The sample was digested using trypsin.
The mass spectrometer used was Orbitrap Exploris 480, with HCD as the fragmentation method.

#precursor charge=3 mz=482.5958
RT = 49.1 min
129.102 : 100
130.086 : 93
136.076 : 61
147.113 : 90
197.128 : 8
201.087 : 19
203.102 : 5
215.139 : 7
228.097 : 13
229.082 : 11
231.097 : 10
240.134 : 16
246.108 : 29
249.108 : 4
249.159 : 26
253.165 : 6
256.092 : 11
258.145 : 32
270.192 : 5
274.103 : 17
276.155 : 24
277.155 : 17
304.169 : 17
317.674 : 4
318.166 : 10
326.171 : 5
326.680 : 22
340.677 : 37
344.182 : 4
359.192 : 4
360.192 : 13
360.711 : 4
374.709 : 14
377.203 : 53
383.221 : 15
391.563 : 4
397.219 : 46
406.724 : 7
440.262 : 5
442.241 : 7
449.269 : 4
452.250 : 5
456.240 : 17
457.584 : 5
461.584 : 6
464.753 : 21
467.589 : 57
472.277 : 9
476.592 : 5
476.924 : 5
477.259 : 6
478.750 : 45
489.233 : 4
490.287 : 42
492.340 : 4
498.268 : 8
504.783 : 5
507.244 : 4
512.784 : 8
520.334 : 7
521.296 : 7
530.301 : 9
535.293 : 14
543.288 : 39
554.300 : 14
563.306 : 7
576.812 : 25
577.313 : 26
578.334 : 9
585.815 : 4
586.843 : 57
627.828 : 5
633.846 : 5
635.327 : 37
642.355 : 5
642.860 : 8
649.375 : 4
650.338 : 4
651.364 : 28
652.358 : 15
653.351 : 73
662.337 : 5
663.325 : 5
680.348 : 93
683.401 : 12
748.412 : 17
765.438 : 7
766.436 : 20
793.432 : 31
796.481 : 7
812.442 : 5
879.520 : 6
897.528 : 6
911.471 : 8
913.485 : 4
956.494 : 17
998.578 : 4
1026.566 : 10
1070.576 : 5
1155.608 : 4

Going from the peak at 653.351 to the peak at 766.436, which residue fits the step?
Gap of 113.085 observed, consistent with residue mass 113.084 for leucine or isoleucine (L/I).

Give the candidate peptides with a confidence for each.
[+57.0215]-SELRHLYLTEK
Posterior probability: 90%

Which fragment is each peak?
129.10 -> y1-18; 130.09 -> y1-17; 136.08 -> imm(Y); 147.11 -> y1; 197.13 -> int LT-18; 203.10 -> int TE-28; 215.14 -> int LT; 231.10 -> int TE; 246.11 -> a2; 249.16 -> int LY-28; 256.09 -> b2-18; 258.15 -> y2-18; 270.19 -> int LR; 274.10 -> b2; 276.16 -> y2; 277.16 -> int LY; 326.17 -> int LTE-18; 340.68 -> b5^2; 344.18 -> int LTE; 359.19 -> a3; 377.20 -> y3; 391.56 -> y9^3; 397.22 -> b6^2; 452.25 -> y7^2; 472.28 -> y4-18; 476.59 -> p-18^3; 476.92 -> p-17^3; 477.26 -> p-17^3 13C; 478.75 -> b7^2; 490.29 -> y4; 507.24 -> int YLTE; 520.33 -> int LRHL; 521.30 -> y8-18^2; 530.30 -> y8^2; 535.29 -> b8^2; 543.29 -> b4; 576.81 -> b9-18^2; 577.31 -> b9-18^2 13C; 578.33 -> y9-17^2; 585.82 -> b9^2; 586.84 -> y9^2; 642.36 -> y10-18^2; 642.86 -> y10-18^2 13C; 650.34 -> b10^2; 651.36 -> y10^2; 653.35 -> y5; 662.34 -> b5-18; 663.33 -> b5-17; 680.35 -> b5; 765.44 -> a6; 766.44 -> y6; 793.43 -> b6; 956.49 -> b7